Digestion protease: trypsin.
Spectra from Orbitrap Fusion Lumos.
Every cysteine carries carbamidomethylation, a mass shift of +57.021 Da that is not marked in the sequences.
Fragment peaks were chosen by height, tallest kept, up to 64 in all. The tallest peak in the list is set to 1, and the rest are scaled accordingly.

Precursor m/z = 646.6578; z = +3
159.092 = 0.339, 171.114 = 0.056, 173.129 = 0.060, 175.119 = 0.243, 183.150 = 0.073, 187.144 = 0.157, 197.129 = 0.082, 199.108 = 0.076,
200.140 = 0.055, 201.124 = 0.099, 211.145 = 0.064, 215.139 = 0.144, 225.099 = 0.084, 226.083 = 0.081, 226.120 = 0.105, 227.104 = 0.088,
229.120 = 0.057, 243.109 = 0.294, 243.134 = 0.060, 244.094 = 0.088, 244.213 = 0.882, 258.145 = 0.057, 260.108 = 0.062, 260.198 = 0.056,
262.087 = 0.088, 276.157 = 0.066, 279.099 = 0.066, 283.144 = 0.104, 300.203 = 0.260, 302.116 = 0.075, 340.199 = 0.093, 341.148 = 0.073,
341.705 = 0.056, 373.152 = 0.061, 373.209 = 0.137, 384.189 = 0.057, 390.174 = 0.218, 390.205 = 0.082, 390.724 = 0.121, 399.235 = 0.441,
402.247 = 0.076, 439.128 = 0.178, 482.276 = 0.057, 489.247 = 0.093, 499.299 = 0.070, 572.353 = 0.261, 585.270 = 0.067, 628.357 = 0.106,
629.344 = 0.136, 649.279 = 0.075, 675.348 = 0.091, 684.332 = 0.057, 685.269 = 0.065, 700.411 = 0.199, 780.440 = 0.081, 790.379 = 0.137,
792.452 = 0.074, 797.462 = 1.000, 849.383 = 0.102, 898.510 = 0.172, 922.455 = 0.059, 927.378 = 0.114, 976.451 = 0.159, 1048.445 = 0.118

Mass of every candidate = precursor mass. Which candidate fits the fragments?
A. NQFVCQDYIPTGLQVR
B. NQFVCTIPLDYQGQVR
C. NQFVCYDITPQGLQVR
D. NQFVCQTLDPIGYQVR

C, i.e. NQFVCYDITPQGLQVR.

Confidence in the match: almost certain, 99%
Peaks accounted for: 175.12 is y1, 402.25 is y3, 572.35 is y5, 700.41 is y6, 797.46 is y7, 399.24 is y7(2+), 898.51 is y8, 243.11 is b2, 390.17 is b3, 489.25 is b4, 649.28 is b5, 927.38 is b7, 780.44 is y7-17, 390.72 is y7-17(2+), 225.10 is b2-18, 226.08 is b2-17, 373.15 is b3-17, 171.11 is internal GL, 187.14 is internal IT-28, 197.13 is internal IT-18, 199.11 is internal TP, 201.12 is internal DI-28, 215.14 is internal IT, 226.12 is internal PQ, 229.12 is internal DI, 260.11 is internal VC, 279.10 is internal YD, 384.19 is internal TPQG, 439.13 is internal CYD